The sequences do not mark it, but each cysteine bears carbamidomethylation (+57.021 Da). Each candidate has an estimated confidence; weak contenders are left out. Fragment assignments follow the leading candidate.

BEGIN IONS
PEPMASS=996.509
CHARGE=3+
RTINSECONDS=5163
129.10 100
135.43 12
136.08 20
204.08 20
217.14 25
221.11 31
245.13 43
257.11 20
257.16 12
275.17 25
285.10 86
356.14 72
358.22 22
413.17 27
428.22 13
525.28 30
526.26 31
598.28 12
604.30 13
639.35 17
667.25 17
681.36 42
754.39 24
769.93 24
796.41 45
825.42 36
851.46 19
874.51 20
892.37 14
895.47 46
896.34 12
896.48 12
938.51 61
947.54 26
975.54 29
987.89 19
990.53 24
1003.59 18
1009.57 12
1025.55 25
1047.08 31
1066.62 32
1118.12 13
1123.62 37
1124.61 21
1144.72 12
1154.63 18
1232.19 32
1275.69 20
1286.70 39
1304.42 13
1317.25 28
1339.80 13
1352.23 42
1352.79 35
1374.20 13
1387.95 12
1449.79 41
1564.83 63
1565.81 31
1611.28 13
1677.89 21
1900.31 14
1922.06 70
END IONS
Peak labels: 129.10 y(1)-H2O | 285.10 b(2) | 356.14 b(3) | 895.47 y(8) | 681.36 y(6) | 1352.23 y(24) 2+ | 221.11 b(2)-CH4SO | 525.28 b(10)-NH3 2+ | 413.17 b(4) | 275.17 y(2) | 990.53 y(9)-H2O | 358.22 PFL internal | 136.08 Y immonium | 257.11 a(2) | 257.16 y(2)-H2O
Sequence: M[+15.9949]HAGLIDAIKPFLDYYDLVDGVSYQK [60%]; or none of these [40%]

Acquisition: The specimen is from Homo sapiens. Enzyme used for proteolysis: trypsin. Fragmentation: HCD.